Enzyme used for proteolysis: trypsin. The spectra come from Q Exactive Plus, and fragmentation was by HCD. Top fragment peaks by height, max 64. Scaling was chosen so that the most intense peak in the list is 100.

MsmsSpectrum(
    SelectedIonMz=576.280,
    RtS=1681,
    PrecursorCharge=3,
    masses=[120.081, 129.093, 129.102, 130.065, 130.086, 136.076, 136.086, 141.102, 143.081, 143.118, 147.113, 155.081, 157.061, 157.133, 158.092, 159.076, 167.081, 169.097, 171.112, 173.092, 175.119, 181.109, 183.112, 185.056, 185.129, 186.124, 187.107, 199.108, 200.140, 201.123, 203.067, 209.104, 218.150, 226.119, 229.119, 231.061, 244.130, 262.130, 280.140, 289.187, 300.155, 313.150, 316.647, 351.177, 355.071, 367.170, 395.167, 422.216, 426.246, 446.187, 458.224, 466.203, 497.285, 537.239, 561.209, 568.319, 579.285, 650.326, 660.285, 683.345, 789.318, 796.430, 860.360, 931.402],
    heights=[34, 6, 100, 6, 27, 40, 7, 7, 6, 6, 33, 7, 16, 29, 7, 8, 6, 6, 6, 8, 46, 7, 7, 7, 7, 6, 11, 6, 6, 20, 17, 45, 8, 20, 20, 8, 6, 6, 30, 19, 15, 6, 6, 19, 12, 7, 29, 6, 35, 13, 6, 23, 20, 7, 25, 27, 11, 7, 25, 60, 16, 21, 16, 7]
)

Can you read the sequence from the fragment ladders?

Precursor (3+) at m/z 576.280: neutral mass 1725.818 Da.

y ions, from the C-terminus, starting at water plus a proton (19.018):
y1 147.113: +128.095 = K
y2 218.150: +71.037 = A
y3 289.187: +71.037 = A
y4 426.246: +137.059 = H
y5 497.285: +71.039 = A
y6 568.319: +71.034 = A
y7 683.345: +115.026 = D
y8 796.430: +113.085 = L/I
MH+ - last y ion: 930.40 = residues left unassigned

b series read N-terminus first; origin at a proton (1.007):
b2 203.067: +202.060 = a mass that would fit A + M, or D + S
b4 446.187: +243.120 = a mass that would fit D + K, or G + W, or R + S
b5 561.209: +115.022 = D
b6 660.285: +99.076 = V
b7 789.318: +129.033 = E
b8 860.360: +71.042 = A
b9 931.402: +71.042 = A

Partial sequence: <gap 202.060><gap 243.120>DVEAALDAAHAAK. Any L could be I.

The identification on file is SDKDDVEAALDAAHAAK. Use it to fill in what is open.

The gap of 202.060 is SD, calculated 202.059.
The gap of 243.120 is KD, calculated 243.122.
Whole peptide: calculated 1725.817 Da, measured 1725.818.

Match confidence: 0.99
Assignments: 147.113 y1, 218.150 y2, 289.187 y3, 426.246 y4, 497.285 y5, 568.319 y6, 683.345 y7, 796.430 y8, 203.067 b2, 446.187 b4, 561.209 b5, 660.285 b6, 789.318 b7, 395.167 b7 2+, 860.360 b8, 931.402 b9, 466.203 b9 2+, 129.102 y1-H2O, 130.086 y1-NH3, 200.140 y2-H2O, 201.123 y2-NH3, 185.056 b2-H2O, 313.150 b3-H2O, 143.081 int AA, 157.133 int AL-CO, 181.109 int AH-CO, 185.129 int AL, 209.104 int AH, 229.119 int VE, 231.061 int DD, 244.130 int DK, 280.140 int AAH, 300.155 int VEA, 351.177 int AAHA, 458.224 int KDDV